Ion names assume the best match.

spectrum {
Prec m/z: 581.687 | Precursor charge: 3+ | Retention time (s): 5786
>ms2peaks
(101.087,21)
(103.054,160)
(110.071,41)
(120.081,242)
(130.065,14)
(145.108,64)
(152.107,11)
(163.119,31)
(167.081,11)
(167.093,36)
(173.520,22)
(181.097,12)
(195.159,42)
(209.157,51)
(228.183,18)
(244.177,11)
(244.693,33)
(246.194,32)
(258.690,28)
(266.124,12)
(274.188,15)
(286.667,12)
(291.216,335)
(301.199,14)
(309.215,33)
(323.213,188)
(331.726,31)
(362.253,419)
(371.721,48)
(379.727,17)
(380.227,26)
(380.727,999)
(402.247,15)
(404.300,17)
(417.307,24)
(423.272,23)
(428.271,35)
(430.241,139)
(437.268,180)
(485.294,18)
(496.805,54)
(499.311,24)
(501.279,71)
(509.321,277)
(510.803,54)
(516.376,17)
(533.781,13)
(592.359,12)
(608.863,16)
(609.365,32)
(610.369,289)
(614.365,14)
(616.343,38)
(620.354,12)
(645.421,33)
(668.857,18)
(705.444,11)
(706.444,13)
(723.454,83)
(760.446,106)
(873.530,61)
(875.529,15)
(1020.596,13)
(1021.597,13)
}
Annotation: 291.216 [y1+ +K(itraq4)], 362.253 [y2+ +A], 509.321 [y3+ +F], 610.369 [y4+ +T], 723.454 [y5+ +L], 417.307 [b1+ +(itraq4)-K(itraq4)], 209.157 [b1++], 516.376 [b2+ +V], 258.690 [b2++], 645.421 [b3+ +E], 323.213 [b3++], 760.446 [b4+ +D], 380.727 [b4++], 873.530 [b5+ +L], 437.268 [b5++], 1020.596 [b6+ +F], 510.803 [b6++], 274.188 [y1-NH3+], 592.359 [y4-H2O+], 705.444 [y5-H2O+], 371.721 [b4-H2O++], 608.863 [b8-H2O++], 120.081 [immonium F], 145.108 [intact tag], 1021.597 [b6+ isotope]
Best hit: (itraq4)-K(itraq4)VEDLFLTFAK(itraq4)
Estimated probability: 99%
Mods: an iTRAQ 4-plex tag on the N-terminus, an iTRAQ 4-plex tag on K1 and an iTRAQ 4-plex tag on K11
Elemental formula: C75[13C]9H135N16[15N]3O20
Taxon: Homo sapiens
Residues the ladder does not order: none

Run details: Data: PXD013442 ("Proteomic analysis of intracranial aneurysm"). organism=Homo sapiens. Sample details: material: brain vessel tissue; groups in itraq mix: control and three intracranial aneurysm subgroups (pooled). Proteolysis was carried out with trypsin. MS/MS on LTQ Orbitrap, fragmentation by HCD.